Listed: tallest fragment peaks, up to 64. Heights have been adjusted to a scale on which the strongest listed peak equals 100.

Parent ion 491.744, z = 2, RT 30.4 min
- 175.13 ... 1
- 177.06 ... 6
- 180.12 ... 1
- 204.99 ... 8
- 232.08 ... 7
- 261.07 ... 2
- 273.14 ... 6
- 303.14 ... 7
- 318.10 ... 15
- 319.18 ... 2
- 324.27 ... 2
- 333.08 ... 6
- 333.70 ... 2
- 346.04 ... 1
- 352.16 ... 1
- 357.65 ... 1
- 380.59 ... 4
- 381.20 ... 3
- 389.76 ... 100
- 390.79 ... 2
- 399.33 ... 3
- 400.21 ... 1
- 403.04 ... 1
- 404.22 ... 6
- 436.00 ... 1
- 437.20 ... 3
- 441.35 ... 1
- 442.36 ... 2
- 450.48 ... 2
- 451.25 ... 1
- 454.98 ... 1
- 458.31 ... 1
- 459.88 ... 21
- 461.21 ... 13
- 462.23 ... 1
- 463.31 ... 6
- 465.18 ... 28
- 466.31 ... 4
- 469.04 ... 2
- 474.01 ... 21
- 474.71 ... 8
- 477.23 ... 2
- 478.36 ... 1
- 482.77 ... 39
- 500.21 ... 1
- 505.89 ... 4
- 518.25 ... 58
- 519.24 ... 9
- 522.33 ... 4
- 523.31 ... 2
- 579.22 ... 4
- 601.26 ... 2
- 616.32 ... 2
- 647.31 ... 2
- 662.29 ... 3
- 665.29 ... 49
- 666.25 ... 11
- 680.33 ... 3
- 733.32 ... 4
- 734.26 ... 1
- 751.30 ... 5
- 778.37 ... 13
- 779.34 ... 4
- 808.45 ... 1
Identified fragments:
ion	m/z
y2	232.08
y3	303.14
y4	404.22
y5	461.21
y6	518.25
y7	665.29
y7²⁺	333.08
y8	778.37
y8²⁺	389.76
y9²⁺	463.31
b2	204.99
b3	318.10
b4	465.18
b5	522.33
b6	579.22
b7	680.33
b8	751.30
b7-H2O	662.29
b8-H2O	733.32
a2	177.06
a4	437.20
prec-H2O²⁺	482.77
y5 iso1	462.23
b4 iso1	466.31
y6 iso1	519.24
b5 iso1	523.31
y7 iso1	666.25
b8-H2O iso1	734.26
y8 iso1	779.34
Interpretation: GFLM[Oxidation]GGTAGR (prob. 99%)
Monoisotopic mass: 981.4702 Da
Bond coverage: 8 of 9
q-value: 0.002

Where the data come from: Taxonomy: Granulicella sp. The proteins were cleaved with trypsin. Setup: LTQ Orbitrap Velos, CID. MS2 resolution: low (0.5 m/z tolerance).